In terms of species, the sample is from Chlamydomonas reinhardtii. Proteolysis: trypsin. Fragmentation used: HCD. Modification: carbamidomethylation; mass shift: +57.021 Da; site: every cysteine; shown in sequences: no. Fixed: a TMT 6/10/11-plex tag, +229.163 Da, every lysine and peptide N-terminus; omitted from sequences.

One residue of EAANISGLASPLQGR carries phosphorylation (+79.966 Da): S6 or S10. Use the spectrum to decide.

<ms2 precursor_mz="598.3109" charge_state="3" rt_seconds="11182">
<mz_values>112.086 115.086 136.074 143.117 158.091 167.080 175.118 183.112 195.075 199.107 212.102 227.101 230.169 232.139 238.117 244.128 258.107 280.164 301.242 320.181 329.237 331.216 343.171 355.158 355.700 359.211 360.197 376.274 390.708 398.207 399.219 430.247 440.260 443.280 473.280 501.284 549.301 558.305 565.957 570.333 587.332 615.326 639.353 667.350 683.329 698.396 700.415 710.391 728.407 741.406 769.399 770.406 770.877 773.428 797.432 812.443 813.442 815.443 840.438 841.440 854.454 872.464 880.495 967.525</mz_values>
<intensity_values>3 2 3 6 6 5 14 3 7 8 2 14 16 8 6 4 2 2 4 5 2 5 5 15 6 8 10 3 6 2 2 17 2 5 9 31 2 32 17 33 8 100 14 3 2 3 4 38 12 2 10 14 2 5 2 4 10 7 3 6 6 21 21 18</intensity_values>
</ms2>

Modification site S10, peptide EAANISGLAS[Phospho]PLQGR. Evidence: b6+ at 815.443 and b7+ at 872.464. Fits S10. Does not fit S6.

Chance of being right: 99%
Annotation: 615.33 is b4+, 570.33 is y5+, 501.28 is b3+, 872.46 is b7+, 880.50 is y9-H3PO4+, 430.25 is b2+, 230.17 is cleaved tag, 639.35 is y6-H3PO4+, 175.12 is y1+, 728.41 is b5+, 360.20 is y3+, 473.28 is y4+, 587.33 is a4+, 232.14 is y2+, 359.21 is b1+, 815.44 is b6+, 854.45 is b7-H2O+, 355.70 is y7-H3PO4++, 158.09 is y1-NH3+, 343.17 is y3-NH3+, 320.18 is y6-H3PO4++, 331.22 is a1+, 700.42 is a5+, 112.09 is imm. R-NH3, 797.43 is b6-H2O+